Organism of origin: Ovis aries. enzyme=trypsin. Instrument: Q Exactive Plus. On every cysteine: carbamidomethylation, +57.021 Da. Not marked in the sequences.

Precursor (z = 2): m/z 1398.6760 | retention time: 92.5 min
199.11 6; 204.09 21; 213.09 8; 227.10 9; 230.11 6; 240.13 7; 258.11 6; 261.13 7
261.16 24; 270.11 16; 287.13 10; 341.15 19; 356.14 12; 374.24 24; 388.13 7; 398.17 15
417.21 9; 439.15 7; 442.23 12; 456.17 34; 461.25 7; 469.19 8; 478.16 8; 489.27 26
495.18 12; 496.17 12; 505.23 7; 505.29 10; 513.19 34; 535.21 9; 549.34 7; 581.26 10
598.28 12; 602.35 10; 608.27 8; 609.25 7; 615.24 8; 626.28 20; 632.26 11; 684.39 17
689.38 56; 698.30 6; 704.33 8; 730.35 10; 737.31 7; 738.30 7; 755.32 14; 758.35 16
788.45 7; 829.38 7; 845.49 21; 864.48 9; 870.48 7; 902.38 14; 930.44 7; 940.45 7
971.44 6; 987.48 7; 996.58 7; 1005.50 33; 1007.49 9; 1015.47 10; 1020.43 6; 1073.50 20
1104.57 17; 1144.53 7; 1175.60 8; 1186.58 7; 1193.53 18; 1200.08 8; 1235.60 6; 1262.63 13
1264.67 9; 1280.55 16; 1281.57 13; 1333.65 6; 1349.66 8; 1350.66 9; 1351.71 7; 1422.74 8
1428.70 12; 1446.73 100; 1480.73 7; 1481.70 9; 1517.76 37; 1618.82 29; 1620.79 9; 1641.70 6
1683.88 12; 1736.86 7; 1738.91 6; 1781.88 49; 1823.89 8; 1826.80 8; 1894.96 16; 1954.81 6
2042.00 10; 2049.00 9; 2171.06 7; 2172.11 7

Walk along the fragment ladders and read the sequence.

Precursor at m/z 1398.6760 and 2+, hence neutral mass 2795.337 Da.

Start at 19.018 (water plus a proton) and follow the y series from the C-terminus:
y? 261.16: +242.14 = a gap, perhaps E + L/I, or K + N
y? 374.24: +113.08 = L/I
y? 489.27: +115.03 = D
y? 602.35: +113.08 = L/I
y? 689.38: +87.03 = S
y? 788.45: +99.07 = V
y? 1005.50: +217.05 = a gap, perhaps C(+57.02) + G
y? 1104.57: +99.07 = V
y? 1175.60: +71.03 = A
y? 1262.63: +87.03 = S
y? 1349.66: +87.03 = S
y? 1446.73: +97.07 = P
y? 1517.76: +71.03 = A
y? 1618.82: +101.06 = T
y? 1781.88: +163.06 = Y
y? 1894.96: +113.08 = L/I
y? 2171.06: +276.10 = a gap, perhaps E + F
Difference between MH+ and the last y ion: 625.28 = a stretch that the mass alone does not identify

From a start of one proton (1.007), the b ions read from the N-terminal end:
b? 270.11: +269.10 = a stretch that the mass alone does not identify
b? 398.17: +128.06 = Q
b? 513.19: +115.02 = D
b? 626.28: +113.09 = L/I
b? 755.32: +129.04 = E
b? 902.38: +147.06 = F
b? 1015.47: +113.09 = L/I

Combined: [269.10 Da]QDLEFLYTAPSSAV[217.05 Da]VSLDL[242.14 Da]. These steps give only the mass of each gap. I and L are not distinguished.

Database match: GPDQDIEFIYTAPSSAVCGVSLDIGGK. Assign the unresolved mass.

GPD accounts for the 269.10 gap (calc. 269.101).
C(+57.02)G accounts for the 217.05 gap (calc. 217.052).
GGK accounts for the 242.14 gap (calc. 242.138).
The whole peptide comes to 2795.332 Da, against 2795.337 measured.

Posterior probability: 99%
Fragment ions:
213.09	internal PD
261.16	y3
270.11	b3
341.15	internal PDQ
374.24	y4
398.17	b4
442.23	internal PSSAV
456.17	internal PDQD
489.27	y5
495.18	b5-H2O
496.17	b5-NH3
505.23	internal DIEF
513.19	b5
598.28	a6
602.35	y6
608.27	b6-H2O
609.25	b6-NH3
626.28	b6
689.38	y7
698.30	internal PDQDIE
737.31	b7-H2O
738.30	b7-NH3
755.32	b7
788.45	y8
902.38	b8
987.48	y10-H2O
1005.50	y10
1015.47	b9
1104.57	y11
1175.60	y12
1200.08	y23(2+)
1262.63	y13
1349.66	y14
1350.66	y14 M+1
1428.70	y15-H2O
1446.73	y15
1517.76	y16
1618.82	y17
1781.88	y18
1894.96	y19
2042.00	y20
2171.06	y21